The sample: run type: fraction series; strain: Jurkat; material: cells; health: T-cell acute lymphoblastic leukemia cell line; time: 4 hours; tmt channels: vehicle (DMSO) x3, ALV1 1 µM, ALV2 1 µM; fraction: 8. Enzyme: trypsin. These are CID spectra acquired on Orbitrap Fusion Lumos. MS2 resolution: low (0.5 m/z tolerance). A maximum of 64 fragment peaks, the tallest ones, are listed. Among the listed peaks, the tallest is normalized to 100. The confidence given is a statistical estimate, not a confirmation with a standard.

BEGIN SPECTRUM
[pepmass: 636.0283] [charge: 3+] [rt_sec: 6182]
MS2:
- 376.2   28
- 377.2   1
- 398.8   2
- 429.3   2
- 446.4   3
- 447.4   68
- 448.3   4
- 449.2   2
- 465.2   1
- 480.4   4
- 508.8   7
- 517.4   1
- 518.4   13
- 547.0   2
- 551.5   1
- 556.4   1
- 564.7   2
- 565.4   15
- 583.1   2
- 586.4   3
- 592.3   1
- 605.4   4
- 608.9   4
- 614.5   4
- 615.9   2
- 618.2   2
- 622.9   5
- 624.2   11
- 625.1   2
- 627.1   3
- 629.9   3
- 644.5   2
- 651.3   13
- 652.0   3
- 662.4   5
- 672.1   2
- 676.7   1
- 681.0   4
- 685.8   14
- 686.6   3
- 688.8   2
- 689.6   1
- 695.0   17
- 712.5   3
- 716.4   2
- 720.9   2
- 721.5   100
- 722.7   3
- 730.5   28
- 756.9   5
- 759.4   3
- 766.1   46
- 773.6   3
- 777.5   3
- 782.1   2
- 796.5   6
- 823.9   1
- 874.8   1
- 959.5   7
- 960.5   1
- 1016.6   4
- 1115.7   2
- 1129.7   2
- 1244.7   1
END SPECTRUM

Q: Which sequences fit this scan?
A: [TMT6plex]-VEQPLYGLDGSAAK[TMT6plex]
How sure: 99%

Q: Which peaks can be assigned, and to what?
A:
y1 376.2
y2 447.4
y3 518.4
y4 605.4
y5 662.4
y6 777.5
b3 586.4
b5 796.5
b6 959.5
b7 1016.6
b7++ 508.8
b8 1129.7
b8++ 565.4
b9 1244.7
b9++ 622.9
b10++ 651.3
b11++ 695.0
b12++ 730.5
b13++ 766.1
y6-H2O 759.4
b11-H2O++ 685.8
b12-H2O++ 721.5
b13-H2O++ 756.9
y1 isotope 377.2
y2 isotope 448.3
b6 isotope 960.5

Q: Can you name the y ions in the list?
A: y1, y2, y3, y4, y5 and y6.

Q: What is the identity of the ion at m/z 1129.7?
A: The peak at m/z 1129.7 is b8: the first 8 residues (VEQPLYGL), charge 1+.

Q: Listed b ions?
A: b3, b5, b6, b7, b8, b9, b10, b11, b12 and b13.